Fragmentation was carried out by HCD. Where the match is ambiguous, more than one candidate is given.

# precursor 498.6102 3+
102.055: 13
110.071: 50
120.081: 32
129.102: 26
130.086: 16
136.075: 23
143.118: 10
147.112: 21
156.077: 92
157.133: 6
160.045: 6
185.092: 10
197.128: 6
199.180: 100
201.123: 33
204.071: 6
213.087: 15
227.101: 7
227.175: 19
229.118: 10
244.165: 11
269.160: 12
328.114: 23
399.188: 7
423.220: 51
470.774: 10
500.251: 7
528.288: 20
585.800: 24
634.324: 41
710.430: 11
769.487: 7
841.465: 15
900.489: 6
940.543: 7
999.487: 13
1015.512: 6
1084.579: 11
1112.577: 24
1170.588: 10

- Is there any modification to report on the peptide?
  No modification to report.

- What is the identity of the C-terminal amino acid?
  Histidine, H.

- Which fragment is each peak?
  m/z 199.180: a2
m/z 156.077: y1
m/z 423.220: y11(3+)
m/z 110.071: H immonium
m/z 634.324: y11(2+)
m/z 585.800: y10(2+)
m/z 328.114: int. PDD
m/z 528.288: y9(2+)
m/z 227.175: b2
m/z 841.465: y7
m/z 213.087: int. PD
m/z 269.160: y2
m/z 710.430: y6
m/z 1170.588: y10
m/z 185.092: int. PD-CO
m/z 470.774: y8(2+)
m/z 940.543: y8

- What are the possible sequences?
  LIPDDVMTRLALH (99%)